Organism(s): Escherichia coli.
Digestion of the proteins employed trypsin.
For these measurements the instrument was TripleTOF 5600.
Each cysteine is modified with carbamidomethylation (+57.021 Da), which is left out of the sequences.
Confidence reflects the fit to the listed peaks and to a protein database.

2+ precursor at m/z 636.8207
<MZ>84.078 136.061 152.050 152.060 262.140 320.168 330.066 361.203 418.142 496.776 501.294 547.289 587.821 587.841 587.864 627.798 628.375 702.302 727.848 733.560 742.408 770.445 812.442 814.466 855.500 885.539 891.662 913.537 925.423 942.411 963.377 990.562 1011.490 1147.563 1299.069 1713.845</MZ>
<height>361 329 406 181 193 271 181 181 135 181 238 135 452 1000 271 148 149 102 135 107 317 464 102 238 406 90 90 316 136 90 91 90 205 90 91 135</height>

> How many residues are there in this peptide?
Peptide length = 11 residues.

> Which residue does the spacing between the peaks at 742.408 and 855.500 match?
A difference of 113.092 is observed; it matches leucine or isoleucine (L/I), residue mass 113.084.

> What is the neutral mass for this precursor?
1271.627 Da. Working: subtract the proton mass 1.00728 from the m/z, then multiply by 2.

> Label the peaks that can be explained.
262.140 [y2], 361.203 [y3], 628.375 [y6], 742.408 [y7], 855.500 [y8], 496.776 [y9 2+], 418.142 [b3], 702.302 [b6], 1011.490 [b9], 320.168 [b3-H3PO4], 547.289 [b5-H3PO4], 814.466 [b8-H3PO4], 913.537 [b9-H3PO4], 587.841 [precursor-H3PO4 2+]

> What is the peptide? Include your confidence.
S(+79.97)LHLNGPIVDK
ID confidence: near certain, 99%